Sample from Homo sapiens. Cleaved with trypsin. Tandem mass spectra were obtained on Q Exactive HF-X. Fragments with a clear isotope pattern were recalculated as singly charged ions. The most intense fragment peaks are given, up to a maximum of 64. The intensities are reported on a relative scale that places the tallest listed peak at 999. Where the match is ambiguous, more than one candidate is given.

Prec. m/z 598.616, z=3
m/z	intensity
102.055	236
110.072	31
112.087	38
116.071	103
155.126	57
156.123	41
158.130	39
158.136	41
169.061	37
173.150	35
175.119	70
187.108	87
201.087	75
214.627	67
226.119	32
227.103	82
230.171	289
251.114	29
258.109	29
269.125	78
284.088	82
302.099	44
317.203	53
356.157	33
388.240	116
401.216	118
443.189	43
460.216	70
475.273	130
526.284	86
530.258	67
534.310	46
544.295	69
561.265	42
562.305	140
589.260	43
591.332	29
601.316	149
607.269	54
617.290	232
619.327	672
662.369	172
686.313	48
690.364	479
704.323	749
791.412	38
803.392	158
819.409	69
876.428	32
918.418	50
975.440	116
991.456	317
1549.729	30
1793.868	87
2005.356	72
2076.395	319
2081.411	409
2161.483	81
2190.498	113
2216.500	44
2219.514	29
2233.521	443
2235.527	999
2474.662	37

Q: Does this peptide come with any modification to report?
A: Yes, it is modified: a TMT 6/10/11-plex tag on the N-terminus.

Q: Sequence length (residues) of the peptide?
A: It has 16 residues.

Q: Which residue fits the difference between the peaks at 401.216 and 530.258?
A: Observed 129.042, residue mass 129.043, matched to glutamate (E).

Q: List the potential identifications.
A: (tmt)-SASSGAEGDVSSEREP - 99%

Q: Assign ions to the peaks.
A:
| m/z | ion |
|---|---|
| 102.055 | Imm-E |
| 112.087 | Imm-R-17 |
| 116.071 | y1 |
| 187.108 | int. VS |
| 201.087 | int. AE |
| 227.103 | y2-18 |
| 230.171 | tag ion |
| 258.109 | int. GAE |
| 284.088 | int. EGD-18 |
| 302.099 | int. EGD |
| 317.203 | b1 |
| 388.240 | b2 |
| 401.216 | y3 |
| 460.216 | int. SSER |
| 475.273 | b3 |
| 530.258 | y4 |
| 534.310 | a4 |
| 544.295 | b4-18 |
| 562.305 | b4 |
| 591.332 | a5 |
| 601.316 | b5-18 |
| 617.290 | y5 |
| 619.327 | b5 |
| 662.369 | a6 |
| 686.313 | y6-18 |
| 690.364 | b6 |
| 704.323 | y6 |
| 791.412 | a7 |
| 803.392 | y7 |
| 819.409 | b7 |
| 876.428 | b8 |
| 918.418 | y8 |
| 975.440 | y9 |
| 991.456 | b9 |
| 1549.729 | b14 |

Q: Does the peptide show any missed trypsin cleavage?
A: 1: after R14.